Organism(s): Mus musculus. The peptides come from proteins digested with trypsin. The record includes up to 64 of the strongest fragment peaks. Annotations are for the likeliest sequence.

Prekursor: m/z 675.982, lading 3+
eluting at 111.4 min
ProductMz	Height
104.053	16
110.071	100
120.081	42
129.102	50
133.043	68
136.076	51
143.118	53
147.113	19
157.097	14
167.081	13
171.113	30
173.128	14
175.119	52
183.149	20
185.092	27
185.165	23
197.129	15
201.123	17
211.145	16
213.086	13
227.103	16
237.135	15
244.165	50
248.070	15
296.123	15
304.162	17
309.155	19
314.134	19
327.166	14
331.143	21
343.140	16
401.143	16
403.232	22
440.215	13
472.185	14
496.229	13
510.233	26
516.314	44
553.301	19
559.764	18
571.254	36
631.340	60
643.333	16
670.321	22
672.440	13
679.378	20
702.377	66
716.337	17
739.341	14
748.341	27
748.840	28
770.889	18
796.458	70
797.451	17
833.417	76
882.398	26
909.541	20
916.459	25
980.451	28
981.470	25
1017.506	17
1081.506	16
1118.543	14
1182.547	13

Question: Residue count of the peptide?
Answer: Its length is 18 residues.

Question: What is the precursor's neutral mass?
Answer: 2024.924 Da = 3 × (m/z − 1.00728).

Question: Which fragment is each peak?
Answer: y1+ +R 175.119; y2+ +E 304.162; y3+ +V 403.232; y4+ +I 516.314; y5+ +D 631.340; y6+ +A 702.377; y7+ +M 833.417; y8+ +M[Oxidation] 980.451; y9+ +T 1081.506; y10+ +T 1182.547; y13++ +PSE 748.341; b2+ +GL 171.113; b3+ +C[Carbamidomethyl] 331.143; y8-CH4SO+ 916.459; y9-CH4SO+ 1017.506; y10-CH4SO+ 1118.543; y13-H2O++ 739.341; a2+ 143.118; internal-PSE-H2O 296.123; internal-PSE 314.134; M immonium 104.053; C(cam) immonium 133.043; y13++ M+1 748.840

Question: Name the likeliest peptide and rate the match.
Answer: GLC[Carbamidomethyl]SLPSETTM[Oxidation]MADIVER
P(correct): 0.98